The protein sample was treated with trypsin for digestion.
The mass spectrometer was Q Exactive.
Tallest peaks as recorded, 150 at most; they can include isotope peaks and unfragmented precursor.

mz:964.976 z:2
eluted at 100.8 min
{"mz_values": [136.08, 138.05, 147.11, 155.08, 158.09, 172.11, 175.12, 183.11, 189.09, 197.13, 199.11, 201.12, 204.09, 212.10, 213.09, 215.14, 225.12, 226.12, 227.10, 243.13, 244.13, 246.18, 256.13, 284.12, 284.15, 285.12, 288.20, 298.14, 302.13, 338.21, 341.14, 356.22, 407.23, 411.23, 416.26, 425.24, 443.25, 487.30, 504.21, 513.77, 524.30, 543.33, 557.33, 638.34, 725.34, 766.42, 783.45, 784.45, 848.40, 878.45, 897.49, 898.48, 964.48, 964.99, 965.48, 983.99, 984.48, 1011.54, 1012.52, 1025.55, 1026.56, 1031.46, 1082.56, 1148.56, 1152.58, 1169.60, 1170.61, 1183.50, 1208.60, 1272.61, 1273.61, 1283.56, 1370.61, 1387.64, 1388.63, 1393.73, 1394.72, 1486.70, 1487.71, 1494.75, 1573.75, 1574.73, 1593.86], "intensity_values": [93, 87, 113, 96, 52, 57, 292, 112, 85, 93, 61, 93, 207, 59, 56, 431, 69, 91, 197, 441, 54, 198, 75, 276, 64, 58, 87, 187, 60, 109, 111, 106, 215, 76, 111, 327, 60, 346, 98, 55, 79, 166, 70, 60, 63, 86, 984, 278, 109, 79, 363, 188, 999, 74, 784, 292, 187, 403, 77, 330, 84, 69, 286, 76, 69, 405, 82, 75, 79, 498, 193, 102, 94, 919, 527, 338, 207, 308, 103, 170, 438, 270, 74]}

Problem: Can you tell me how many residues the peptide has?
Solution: Number of residues: 18.

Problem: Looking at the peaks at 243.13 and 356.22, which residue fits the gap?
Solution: Here the gap is 113.09, a match for leucine or isoleucine (L/I) with its residue mass of 113.08.

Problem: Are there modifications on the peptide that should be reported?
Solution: No, there is none to report.

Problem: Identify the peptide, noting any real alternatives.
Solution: EILSVDCSANNPAQAQLR
Certainty: very strong, 99%

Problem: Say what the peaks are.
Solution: 158.09 y1-NH3, 175.12 y1, 183.11 int LS-H2O, 201.12 int LS, 212.10 int NP, 215.14 a2, 225.12 b2-H2O, 243.13 b2, 284.12 int SVD-H2O, 285.12 int SVD-H2O+i, 288.20 y2, 302.13 int SVD, 338.21 b3-H2O, 356.22 b3, 416.26 y3, 425.24 b4-H2O, 443.25 b4, 487.30 y4, 524.30 b5-H2O, 766.42 y7-NH3, 783.45 y7, 784.45 y7+i, 897.49 y8, 1011.54 y9, 1082.56 y10, 1152.58 y11-NH3, 1169.60 y11, 1170.61 y11+i, 1272.61 y12, 1273.61 y12+i, 1370.61 y13-NH3, 1387.64 y13, 1486.70 y14, 1487.71 y14+i, 1573.75 y15

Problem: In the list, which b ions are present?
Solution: b2, b3 and b4.

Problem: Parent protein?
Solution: Clusterin (CLU, A0A5F7ZJ02, Macaca mulatta), residues 347 to 364.

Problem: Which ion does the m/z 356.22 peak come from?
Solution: Identity of m/z 356.22: b3 - the first 3 residues (EIL), charge 1+.